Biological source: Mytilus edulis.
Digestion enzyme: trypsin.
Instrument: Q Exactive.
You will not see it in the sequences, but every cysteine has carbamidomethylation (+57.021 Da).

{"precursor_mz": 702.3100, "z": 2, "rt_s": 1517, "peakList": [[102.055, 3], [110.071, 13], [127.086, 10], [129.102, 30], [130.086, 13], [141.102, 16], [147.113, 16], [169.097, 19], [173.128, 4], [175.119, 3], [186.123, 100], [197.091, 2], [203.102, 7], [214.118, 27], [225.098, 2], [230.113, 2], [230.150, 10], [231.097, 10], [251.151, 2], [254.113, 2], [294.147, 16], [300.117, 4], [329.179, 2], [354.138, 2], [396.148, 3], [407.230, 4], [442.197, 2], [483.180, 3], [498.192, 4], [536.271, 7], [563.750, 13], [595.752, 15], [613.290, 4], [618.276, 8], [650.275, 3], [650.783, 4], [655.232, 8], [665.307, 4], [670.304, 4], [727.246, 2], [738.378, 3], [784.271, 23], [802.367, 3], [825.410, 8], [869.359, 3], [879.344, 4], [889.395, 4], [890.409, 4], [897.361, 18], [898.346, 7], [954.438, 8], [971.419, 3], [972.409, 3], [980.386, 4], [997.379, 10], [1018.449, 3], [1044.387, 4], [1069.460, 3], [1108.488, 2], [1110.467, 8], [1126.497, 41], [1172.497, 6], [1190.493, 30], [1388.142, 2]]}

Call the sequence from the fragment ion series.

From precursor m/z 702.3100 and charge 2+, the neutral mass comes to 1402.605 Da.

y ladder, starting at 19.018 for water plus a proton, read from the C-terminus:
y1 147.113: +128.095 = K
y2 294.147: +147.034 = M(+15.99)
y3 407.230: +113.083 = L/I
y4 536.271: +129.041 = E
y5 665.307: +129.036 = E
y6 802.367: +137.060 = H
y7 889.395: +87.028 = S
y8 1018.449: +129.054 = E
y10 1190.493: +172.044 = a mass that would fit D + G
What remains between the final y ion and the whole peptide (MH+)? 213.12 = a mass that would fit G + R, or N + V

b ladder from the N-terminus, baseline proton = 1.007:
b2 214.118: +213.111 = a mass that would fit G + R, or N + V
b ion 997.379: +783.261 = residues not identified by this step
b ion 1110.467: +113.088 = L/I
From the end of the b ladder to the whole peptide (MH+, less water): 275.14 = a mass that would fit F + Q, or K + M(+15.99)

What the steps support is (213.111 Da)(172.044 Da)ESHEELM(ox)K; they leave the rest open. Read L as L or I.

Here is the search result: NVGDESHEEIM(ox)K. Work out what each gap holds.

213.111: NV, 213.111 by calculation
172.044: GD, 172.048 by calculation
Its calculated mass is 1402.603 Da, and the precursor gives 1402.605.

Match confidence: 99%
Peak identities: E immonium (102.055), H immonium (110.071), y1-H2O (129.102), y1-NH3 (130.086), y1 (147.113), a2 (186.123), b2-NH3 (197.091), b2 (214.118), internal SH (225.098), y2-CH4SO (230.150), b3-NH3 (254.113), y2 (294.147), internal ESH (354.138), internal HEE (396.148), y3 (407.230), internal ESHE (483.180), y4 (536.271), y10-CH4SO 2+ (563.750), y10 2+ (595.752), y5 (665.307), precursor-CH4SO 2+ (670.304), y6-CH4SO (738.378), y6 (802.367), y7-CH4SO (825.410), y7 (889.395), b9 (997.379), y8 (1018.449), b10 (1110.467), y10-CH4SO (1126.497), y10-H2O (1172.497), y10 (1190.493)